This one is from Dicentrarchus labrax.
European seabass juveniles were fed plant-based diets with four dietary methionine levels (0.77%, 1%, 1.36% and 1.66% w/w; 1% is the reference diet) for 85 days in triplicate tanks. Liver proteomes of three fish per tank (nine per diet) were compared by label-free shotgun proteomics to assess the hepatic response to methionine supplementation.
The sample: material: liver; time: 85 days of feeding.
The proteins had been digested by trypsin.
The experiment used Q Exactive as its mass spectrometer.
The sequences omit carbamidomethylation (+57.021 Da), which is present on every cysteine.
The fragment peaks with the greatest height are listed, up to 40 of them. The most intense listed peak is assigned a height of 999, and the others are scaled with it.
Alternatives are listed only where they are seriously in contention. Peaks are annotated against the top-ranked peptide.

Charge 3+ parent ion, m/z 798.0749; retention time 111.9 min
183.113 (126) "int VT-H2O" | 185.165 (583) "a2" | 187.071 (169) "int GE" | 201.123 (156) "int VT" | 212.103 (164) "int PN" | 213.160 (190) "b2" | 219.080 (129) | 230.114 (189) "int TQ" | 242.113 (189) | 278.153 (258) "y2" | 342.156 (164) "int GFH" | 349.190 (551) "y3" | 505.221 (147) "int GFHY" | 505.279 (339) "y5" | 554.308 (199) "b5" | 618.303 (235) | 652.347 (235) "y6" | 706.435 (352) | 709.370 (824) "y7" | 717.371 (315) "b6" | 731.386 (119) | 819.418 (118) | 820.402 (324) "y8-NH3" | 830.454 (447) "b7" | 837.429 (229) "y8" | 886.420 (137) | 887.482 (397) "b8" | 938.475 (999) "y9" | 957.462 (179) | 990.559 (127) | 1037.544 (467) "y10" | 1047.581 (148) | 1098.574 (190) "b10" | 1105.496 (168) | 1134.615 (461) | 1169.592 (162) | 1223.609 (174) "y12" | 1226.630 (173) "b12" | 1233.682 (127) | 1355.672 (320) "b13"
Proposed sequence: VIGFHYLGPNAGEVTQGFGVAMK
Confidence: high, 99%
Lower-ranked matches: -
Chemical formula: C110H166N28O30S | Mass error: -0.7 ppm | Residues the ladder does not order: V1-I2, G3-H5, P9-N10, G19-V20, M22-K23